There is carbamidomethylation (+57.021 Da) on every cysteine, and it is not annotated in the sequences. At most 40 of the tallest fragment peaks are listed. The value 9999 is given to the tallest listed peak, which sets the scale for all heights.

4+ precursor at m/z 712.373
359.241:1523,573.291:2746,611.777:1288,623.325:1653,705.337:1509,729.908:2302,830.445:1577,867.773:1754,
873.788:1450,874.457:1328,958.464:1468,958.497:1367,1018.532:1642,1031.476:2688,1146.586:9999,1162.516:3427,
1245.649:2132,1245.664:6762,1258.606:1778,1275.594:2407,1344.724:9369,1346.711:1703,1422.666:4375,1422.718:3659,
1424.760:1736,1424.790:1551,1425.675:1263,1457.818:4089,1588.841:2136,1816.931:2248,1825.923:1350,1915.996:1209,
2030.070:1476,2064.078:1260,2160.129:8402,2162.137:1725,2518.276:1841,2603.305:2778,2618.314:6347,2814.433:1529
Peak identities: y11 = 1146.586 | y13 = 1344.724 | y20 = 2160.129 | y14 = 1457.818 | y17 = 1816.931 | y15 = 1588.841 | y12 = 1245.649 | y23 = 2518.276 | b11 = 1258.606 | y12(2+) = 623.325 | y9 = 1018.532 | y7 = 830.445 | y3 = 359.241 | y24(3+) = 873.788 | b18(2+) = 958.497 | b18 = 1915.996
Proposed sequence: NITDDKPFVNNMIVVGASTNKNDALR
Estimated probability: 99%
Elemental formula: C121H200N36O41S
Explained intensity: 47%
Cleavages seen: 13 of 25
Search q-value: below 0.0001
Residues whose order the peaks leave open: N1-I2, D4-K6, P7-V9, G16-A17, N20-D23, A24-R26

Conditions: The sample material stems from Chryseobacterium nematophagum. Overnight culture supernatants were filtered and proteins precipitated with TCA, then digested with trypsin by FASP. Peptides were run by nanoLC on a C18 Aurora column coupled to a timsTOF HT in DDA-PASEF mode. Conditions of this sample: material: culture supernatant (secreted proteins); time: overnight culture; extract: TCA precipitation. Protease for the digest: trypsin. The spectra were recorded on timsTOF HT.